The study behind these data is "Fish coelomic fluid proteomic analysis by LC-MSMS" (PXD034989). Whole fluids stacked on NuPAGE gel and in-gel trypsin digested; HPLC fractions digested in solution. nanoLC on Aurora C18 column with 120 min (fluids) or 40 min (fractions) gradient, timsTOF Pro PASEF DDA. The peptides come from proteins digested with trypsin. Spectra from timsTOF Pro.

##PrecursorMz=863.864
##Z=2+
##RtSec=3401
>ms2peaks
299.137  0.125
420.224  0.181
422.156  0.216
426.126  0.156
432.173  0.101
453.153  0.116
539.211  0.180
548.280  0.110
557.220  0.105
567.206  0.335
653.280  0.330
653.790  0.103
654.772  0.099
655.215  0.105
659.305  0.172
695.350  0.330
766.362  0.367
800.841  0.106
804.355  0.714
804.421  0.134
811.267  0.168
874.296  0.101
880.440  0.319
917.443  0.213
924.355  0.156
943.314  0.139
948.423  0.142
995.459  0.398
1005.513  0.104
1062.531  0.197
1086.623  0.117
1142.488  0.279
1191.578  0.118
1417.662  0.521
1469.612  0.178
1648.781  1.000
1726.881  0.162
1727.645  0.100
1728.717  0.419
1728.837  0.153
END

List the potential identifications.
  EEYYM[+15.9949]DGGAFQC[+57.0215]LK, probable

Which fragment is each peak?
420.224 = y3+; 548.280 = y4+; 695.350 = y5+; 880.440 = y8+; 995.459 = y9+; 1142.488 = y10+; 653.280 = y11++; 422.156 = b3+; 567.206 = b4-H2O+; 943.314 = b8-H2O+

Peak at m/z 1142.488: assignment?
The identity of the m/z 1142.488 peak is y10+: the last 10 residues (MDGGAFQCLK), charge 1+.

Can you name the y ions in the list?
y3, y4, y5, y8, y9, y10 and y11.

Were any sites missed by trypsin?
No, none.

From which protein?
Serotransferrin (Q8UVE7, Cyprinus carpio), residues 194 to 207.